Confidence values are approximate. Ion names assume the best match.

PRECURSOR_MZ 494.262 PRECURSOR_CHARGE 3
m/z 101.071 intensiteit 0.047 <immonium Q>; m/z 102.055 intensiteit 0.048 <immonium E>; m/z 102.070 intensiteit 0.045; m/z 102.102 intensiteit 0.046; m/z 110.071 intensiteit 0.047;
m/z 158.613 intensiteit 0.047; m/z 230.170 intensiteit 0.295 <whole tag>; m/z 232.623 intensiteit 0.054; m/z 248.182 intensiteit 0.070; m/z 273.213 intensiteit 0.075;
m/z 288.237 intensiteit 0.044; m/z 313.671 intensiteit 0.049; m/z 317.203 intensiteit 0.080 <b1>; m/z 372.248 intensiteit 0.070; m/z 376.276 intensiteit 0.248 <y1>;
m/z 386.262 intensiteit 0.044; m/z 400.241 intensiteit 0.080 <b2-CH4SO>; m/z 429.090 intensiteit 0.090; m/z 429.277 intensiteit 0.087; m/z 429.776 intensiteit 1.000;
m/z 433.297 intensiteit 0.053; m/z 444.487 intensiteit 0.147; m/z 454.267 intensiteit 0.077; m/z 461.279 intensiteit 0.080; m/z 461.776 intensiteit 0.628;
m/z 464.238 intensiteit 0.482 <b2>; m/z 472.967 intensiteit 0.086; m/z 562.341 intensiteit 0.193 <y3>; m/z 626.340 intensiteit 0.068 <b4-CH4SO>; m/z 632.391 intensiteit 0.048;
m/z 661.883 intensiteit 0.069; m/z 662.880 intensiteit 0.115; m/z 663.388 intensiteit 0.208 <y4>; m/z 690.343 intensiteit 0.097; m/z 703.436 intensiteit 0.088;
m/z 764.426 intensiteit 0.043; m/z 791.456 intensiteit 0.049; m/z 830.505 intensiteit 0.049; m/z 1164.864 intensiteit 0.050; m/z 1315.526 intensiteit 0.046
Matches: {"(+229.16)-SM(+15.99)PEQTGEK(+229.16)": "99%"}
Modified residues: a TMT 6/10/11-plex tag on the N-terminus, oxidation on M2 and a TMT 6/10/11-plex tag on K9; Explained intensity: 33%; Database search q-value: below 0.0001; Residues whose order the peaks leave open: P3-Q5, G7-E8

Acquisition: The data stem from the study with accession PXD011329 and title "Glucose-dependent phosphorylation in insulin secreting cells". The sample was obtained from Rattus norvegicus. Digest: trypsin. Instrument: LTQ Orbitrap Elite.